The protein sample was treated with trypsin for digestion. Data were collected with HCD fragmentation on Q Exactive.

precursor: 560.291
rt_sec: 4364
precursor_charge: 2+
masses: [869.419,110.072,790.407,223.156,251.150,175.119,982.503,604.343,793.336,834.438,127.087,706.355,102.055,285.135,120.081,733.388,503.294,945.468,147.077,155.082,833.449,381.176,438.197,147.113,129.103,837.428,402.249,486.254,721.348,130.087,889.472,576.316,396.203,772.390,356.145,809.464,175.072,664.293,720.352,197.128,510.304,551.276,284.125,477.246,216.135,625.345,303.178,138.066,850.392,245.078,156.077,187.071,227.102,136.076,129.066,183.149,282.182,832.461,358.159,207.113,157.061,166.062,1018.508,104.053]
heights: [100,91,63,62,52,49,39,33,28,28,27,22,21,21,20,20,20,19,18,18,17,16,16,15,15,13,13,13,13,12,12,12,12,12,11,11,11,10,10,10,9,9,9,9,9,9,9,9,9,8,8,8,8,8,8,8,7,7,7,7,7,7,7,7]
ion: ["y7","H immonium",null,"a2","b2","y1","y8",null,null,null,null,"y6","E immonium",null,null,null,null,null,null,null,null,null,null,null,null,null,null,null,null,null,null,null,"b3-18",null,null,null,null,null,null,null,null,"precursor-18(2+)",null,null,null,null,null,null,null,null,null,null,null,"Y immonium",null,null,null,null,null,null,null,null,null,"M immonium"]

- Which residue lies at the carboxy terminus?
  R = arginine.

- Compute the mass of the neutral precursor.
  1118.567 Da, calculated as (m/z − 1.00728) × 2.

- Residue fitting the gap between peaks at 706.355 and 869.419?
  The spacing of 163.064 matches tyrosine (Y), whose residue mass is 163.063.

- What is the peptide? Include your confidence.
  HLYSAEMLR
ID confidence: 90%